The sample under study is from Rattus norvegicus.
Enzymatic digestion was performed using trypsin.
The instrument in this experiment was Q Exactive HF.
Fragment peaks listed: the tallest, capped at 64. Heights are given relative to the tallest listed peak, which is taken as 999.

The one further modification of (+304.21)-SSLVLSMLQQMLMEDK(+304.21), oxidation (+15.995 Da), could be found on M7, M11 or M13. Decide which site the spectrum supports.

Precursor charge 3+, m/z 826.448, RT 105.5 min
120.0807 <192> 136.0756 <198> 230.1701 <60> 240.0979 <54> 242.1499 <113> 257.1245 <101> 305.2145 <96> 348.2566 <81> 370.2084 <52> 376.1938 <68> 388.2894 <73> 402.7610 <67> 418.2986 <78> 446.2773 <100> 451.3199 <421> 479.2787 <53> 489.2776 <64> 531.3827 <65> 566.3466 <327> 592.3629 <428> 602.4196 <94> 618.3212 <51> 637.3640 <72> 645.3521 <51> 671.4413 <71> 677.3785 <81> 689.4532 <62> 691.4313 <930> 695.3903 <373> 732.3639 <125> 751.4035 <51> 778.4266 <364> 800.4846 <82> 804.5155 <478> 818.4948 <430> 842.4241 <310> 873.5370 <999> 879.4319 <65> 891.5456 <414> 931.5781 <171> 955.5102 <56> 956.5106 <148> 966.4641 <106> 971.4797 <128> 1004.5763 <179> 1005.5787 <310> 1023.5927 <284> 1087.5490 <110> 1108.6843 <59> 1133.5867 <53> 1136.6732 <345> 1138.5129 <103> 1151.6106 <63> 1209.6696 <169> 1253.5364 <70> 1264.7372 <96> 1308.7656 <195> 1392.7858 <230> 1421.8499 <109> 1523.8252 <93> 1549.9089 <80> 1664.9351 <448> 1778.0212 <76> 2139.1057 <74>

For y4 at 842.4241 and y5 at 955.5102, M13 gives a match and placement on M11 gives none. On the basis of y4 at 842.4241 and y5 at 955.5102, the site that fits is M13, not M7. The modification is on M13: (+304.21)-SSLVLSMLQQMLM(+15.99)EDK(+304.21).

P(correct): 99%
Fragment annotation: 242.1499 = LQ internal, 257.1245 = QQ internal, 305.2145 = tag ion, 370.2084 = LQQ internal, 451.3199 = y1, 479.2787 = b2, 566.3466 = y2, 592.3629 = b3, 677.3785 = y3-H2O, 691.4313 = b4, 695.3903 = y3, 778.4266 = y4-CH4SO, 804.5155 = b5, 842.4241 = y4, 873.5370 = b6-H2O, 891.5456 = b6, 955.5102 = y5, 1004.5763 = b7-H2O